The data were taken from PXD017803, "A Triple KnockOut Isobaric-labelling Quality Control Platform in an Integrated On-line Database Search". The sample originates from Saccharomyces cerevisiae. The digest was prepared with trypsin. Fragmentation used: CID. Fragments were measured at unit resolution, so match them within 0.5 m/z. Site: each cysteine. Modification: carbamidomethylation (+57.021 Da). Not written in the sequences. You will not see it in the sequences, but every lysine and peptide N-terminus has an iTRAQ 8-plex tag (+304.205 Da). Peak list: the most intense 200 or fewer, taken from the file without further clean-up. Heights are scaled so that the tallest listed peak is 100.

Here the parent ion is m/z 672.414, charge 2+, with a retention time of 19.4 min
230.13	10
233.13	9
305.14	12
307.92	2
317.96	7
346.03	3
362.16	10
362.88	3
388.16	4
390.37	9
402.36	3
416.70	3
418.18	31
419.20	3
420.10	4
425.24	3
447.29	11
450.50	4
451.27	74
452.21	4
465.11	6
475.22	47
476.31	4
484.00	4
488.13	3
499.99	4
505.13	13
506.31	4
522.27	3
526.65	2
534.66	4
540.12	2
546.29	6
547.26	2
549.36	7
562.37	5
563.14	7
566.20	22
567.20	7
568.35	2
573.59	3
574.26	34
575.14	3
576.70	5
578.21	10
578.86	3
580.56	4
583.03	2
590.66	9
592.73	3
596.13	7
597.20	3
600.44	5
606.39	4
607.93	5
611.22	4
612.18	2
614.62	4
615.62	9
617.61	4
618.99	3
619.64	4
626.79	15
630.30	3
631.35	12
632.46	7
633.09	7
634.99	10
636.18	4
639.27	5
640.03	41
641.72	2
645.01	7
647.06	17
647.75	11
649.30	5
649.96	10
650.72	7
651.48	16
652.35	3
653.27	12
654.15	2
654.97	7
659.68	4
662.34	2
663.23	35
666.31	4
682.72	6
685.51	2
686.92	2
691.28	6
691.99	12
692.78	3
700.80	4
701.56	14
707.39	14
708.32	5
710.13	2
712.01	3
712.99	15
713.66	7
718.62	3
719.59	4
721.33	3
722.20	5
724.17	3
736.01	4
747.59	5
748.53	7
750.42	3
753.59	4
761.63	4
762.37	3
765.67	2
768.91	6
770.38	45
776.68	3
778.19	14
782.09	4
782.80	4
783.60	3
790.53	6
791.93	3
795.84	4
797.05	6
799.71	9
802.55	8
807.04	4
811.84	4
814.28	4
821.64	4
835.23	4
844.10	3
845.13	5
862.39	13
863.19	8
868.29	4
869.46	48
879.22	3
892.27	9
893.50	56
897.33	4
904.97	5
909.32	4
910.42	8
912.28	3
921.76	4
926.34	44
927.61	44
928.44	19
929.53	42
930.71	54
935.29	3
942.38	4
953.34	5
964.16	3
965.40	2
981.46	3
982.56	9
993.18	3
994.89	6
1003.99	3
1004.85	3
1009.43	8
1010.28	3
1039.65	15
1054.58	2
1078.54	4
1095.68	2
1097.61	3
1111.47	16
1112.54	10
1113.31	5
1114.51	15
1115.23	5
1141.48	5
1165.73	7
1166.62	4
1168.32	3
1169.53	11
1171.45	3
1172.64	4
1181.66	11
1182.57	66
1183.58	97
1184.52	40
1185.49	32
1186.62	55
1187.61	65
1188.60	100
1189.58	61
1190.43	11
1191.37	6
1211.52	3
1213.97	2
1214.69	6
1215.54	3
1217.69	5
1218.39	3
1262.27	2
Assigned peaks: y1+ +K (451.27), y2+ +D (566.20), y4+ +GF (770.38), y5+ +V (869.46), y6+ +I (982.56), b1+ +G (362.16), b2+ +I (475.22), b3+ +V (574.26), b4+ +G (631.35), b6+ +FD (893.50), a2+ (447.29), parent-H2O++ (663.23), y1+ iso1 (452.21), b2+ iso1 (476.31), y2+ iso1 (567.20), b3+ iso1 (575.14)
Ranked matches: {"GIVGFDK": "99%"}
Bond coverage: 6 of 6; From protein: Clustered mitochondria protein 1 (CLU1, Q03690); Position in protein: 572-578; Organism: Saccharomyces cerevisiae; Residues the ladder does not order: none